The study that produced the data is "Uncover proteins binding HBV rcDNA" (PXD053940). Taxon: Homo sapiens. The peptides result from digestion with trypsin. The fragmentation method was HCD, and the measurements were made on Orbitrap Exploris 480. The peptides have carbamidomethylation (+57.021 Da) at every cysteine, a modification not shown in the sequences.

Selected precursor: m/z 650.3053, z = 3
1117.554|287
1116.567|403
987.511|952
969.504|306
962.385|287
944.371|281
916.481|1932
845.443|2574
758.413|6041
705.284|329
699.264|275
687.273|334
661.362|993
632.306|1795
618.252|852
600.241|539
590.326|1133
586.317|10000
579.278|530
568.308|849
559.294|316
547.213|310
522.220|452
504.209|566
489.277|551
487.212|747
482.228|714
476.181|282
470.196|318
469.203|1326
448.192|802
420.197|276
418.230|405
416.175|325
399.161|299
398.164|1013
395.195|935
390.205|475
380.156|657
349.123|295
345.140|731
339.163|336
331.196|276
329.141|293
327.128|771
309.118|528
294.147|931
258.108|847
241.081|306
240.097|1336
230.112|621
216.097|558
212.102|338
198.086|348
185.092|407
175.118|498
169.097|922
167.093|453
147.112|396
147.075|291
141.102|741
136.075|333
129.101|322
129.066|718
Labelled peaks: 175.118 y1; 390.205 y3; 489.277 y4; 590.326 y5; 661.362 y6; 758.413 y7; 845.443 y8; 916.481 y9; 987.511 y10; 1116.567 y11; 258.108 b2; 345.140 b3; 416.175 b4; 487.212 b5; 618.252 b6; 705.284 b7; 962.385 b9; 969.504 y10-H2O; 240.097 b2-H2O; 241.081 b2-NH3; 327.128 b3-H2O; 398.164 b4-H2O; 469.203 b5-H2O; 600.241 b6-H2O; 687.273 b7-H2O; 944.371 b9-H2O; 230.112 a2; 141.102 PA-CO internal; 169.097 PA internal; 185.092 SP internal; 198.086 QS-H2O internal; 216.097 QS internal; 329.141 QEA internal; 476.181 MSQE internal
Candidate sequences:
  EQSAAMSQEAASPATVQSR (prob. 99%)
Modified residues: none
Formula: C77H129N25O32S
Error: -0.8 ppm
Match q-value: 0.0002
Organism: Homo sapiens
Observed mass: 1947.894 Da
Residues whose order the peaks leave open: E1-Q2, Q17-S18